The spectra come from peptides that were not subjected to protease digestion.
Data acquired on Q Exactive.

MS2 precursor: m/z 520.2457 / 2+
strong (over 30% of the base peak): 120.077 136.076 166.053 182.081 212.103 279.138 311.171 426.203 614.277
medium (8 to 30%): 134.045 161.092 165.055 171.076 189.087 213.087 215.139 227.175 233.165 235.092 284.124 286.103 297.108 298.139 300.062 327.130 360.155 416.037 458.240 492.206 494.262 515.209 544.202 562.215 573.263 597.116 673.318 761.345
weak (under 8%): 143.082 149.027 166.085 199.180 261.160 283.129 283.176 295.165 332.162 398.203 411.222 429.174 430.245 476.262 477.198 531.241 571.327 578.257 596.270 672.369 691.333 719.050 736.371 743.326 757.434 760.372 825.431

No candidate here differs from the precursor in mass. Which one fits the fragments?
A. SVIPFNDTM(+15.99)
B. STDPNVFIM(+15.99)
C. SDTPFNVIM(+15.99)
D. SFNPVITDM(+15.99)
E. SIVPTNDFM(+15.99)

Choice B (STDPNVFIM(+15.99)).

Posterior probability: 99%
Peak identities: 161.092 -> a2, 166.053 -> y1, 171.076 -> b2-18, 189.087 -> b2, 215.139 -> y2-64, 279.138 -> y2, 286.103 -> b3-18, 311.171 -> internal PNV, 327.130 -> internal DPN, 426.203 -> y3, 458.240 -> internal PNVF, 515.209 -> b5, 571.327 -> internal PNVFI, 596.270 -> b6-18, 614.277 -> b6, 672.369 -> y6-64, 736.371 -> y6, 761.345 -> b7